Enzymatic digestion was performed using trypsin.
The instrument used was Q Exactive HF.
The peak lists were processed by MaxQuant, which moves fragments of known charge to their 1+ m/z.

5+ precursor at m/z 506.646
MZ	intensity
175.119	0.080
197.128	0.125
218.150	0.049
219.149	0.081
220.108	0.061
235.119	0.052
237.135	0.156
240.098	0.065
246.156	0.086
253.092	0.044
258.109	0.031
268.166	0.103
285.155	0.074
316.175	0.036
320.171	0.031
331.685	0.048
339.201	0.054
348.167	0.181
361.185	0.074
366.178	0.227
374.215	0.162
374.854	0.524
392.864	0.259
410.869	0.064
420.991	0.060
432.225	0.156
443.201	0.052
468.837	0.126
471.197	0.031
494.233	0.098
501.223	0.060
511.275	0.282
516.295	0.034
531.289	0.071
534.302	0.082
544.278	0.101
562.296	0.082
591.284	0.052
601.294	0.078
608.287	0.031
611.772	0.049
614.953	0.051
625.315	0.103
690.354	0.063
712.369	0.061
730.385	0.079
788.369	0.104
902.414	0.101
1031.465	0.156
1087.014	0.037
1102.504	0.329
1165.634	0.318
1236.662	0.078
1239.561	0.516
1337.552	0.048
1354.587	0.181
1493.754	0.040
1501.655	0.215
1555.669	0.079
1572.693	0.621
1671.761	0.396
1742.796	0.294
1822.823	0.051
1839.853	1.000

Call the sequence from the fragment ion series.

Taking the precursor at m/z 506.646 with its charge of 5+, we get a neutral mass of 2528.194 Da.

Series: y; read from: C-terminus; start: water plus a proton (19.018):
y1 175.119: +156.101 = R
y2 246.156: +71.037 = A
y3 374.215: +128.059 = Q
y4 511.275: +137.060 = H
y5 625.315: +114.040 = N
y7 902.414: +277.099 = maybe N + Y; order not shown
y8 1031.465: +129.051 = E
y9 1102.504: +71.039 = A
y10 1239.561: +137.057 = H
y11 1354.587: +115.026 = D
y12 1501.655: +147.068 = F
y13 1572.693: +71.038 = A
y14 1671.761: +99.068 = V
y15 1742.796: +71.035 = A
y16 1839.853: +97.057 = P
Subtracting the last y ion from MH+: 689.35 = residues not identified by this step

b ions read from the N-terminal end; the starting point is a proton (1.007):
b? 258.109: +257.102 = maybe A + W, or C(+57.02) + P, or E + Q; order not shown
b? 494.233: +236.124 = maybe H + V; order not shown
b? 591.284: +97.051 = P
b? 690.354: +99.070 = V

These singly charged ions give only part of the sequence: (257.102 Da)(236.124 Da)PVPAVAFDHAE(277.099 Da)NHQAR.

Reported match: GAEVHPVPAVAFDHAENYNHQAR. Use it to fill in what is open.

GAE weighs 257.101, for the gap of 257.102.
VH weighs 236.127, for the gap of 236.124.
NY weighs 277.106, for the gap of 277.099.
Total: 2528.195 Da calculated, 2528.194 Da from the precursor.

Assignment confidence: confident, 99%
Assigned peaks: y1 at 175.119, y2 at 246.156, y3 at 374.215, y4 at 511.275, y5 at 625.315, y7 at 902.414, y8 at 1031.465, y9 at 1102.504, y10 at 1239.561, y11 at 1354.587, y12 at 1501.655, y12+++ at 501.223, y13 at 1572.693, y14 at 1671.761, y15 at 1742.796, y16 at 1839.853, y19++ at 1087.014, b3 at 258.109, b5 at 494.233, b6 at 591.284, b7 at 690.354, y5-NH3 at 608.287, y7-NH3++ at 443.201, y10-NH3++ at 611.772, y11-NH3 at 1337.552, y13-NH3 at 1555.669, y16-NH3 at 1822.823, b3-H2O at 240.098, int PV at 197.128, int HP at 235.119, int VH at 237.135, int DH at 253.092, int VPA at 268.166, int PAVA at 339.201, int EVH-H2O at 348.167, int EVH at 366.178, int AFDH at 471.197, int PAVAFD at 601.294